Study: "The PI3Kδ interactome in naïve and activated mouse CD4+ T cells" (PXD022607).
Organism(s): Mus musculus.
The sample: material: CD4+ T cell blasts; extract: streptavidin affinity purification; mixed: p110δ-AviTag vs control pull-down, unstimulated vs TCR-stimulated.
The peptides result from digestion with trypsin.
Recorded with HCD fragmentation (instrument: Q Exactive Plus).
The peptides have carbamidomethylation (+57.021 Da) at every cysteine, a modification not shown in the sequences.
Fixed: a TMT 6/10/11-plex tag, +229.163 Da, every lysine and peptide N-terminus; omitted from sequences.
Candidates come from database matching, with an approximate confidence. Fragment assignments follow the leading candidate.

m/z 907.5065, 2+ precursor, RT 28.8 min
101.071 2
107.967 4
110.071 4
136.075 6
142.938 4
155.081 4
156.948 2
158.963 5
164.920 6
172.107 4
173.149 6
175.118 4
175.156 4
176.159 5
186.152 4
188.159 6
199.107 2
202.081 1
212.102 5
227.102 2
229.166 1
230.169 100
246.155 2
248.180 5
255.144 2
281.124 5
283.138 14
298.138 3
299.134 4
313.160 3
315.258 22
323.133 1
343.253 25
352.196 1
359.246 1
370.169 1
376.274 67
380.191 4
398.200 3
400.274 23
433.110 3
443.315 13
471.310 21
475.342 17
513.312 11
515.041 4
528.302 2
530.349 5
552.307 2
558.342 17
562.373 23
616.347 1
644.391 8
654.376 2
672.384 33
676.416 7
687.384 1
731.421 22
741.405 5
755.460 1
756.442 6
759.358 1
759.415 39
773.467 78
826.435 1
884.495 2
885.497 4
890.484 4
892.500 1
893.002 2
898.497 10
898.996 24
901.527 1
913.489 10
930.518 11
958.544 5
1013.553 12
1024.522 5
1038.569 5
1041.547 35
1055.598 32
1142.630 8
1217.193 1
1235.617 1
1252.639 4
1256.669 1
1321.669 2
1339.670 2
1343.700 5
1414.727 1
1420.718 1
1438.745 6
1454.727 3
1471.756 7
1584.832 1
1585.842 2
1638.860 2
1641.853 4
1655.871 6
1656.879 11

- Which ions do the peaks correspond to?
  376.274: y1 +K, 475.342: y2 +V, 562.373: y3 +S, 676.416: y4 +N, 773.467: y5 +P, 901.527: y6 +Q, 958.544: y7 +G, 1055.598: y8 +P, 528.302: y8++, 1142.630: y9 +S, 1256.669: y10 +N, 1343.700: y11 +S, 1471.756: y13 +GA, 343.253: b1 +L, 400.274: b2 +G, 471.310: b3 +A, 558.342: b4 +S, 672.384: b5 +N, 759.415: b6 +S, 913.489: b8 +PG, 1041.547: b9 +Q, 1252.639: b11 +PN, 1339.670: b12 +S, 1438.745: b13 +V, 359.246: y1-NH3, 755.460: y5-H2O, 756.442: y5-NH3, 884.495: y6-NH3, 1038.569: y8-NH3, 1454.727: y13-NH3, 654.376: b5-H2O, 741.405: b6-H2O, 1024.522: b9-NH3, 1235.617: b11-NH3, 1321.669: b12-H2O, 1420.718: b13-H2O, 315.258: a1, 443.315: a3, 530.349: a4, 644.391: a5, 731.421: a6, 885.497: a8, 1013.553: a9, 898.497: precursor-H2O++, 898.996: precursor-NH3++, 155.081: int(PG), 202.081: int(SN), 212.102: int(PN), 281.124: int(NSP-H2O), 283.138: int(PGQ), 299.134: int(NSP), 370.169: int(SPGQ), 380.191: int(PGQP), 398.200: int(PNSV), 101.071: imm Q, 230.169: cleaved tag

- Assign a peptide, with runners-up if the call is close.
  LGASNSPGQPNSVK (prob. 99%)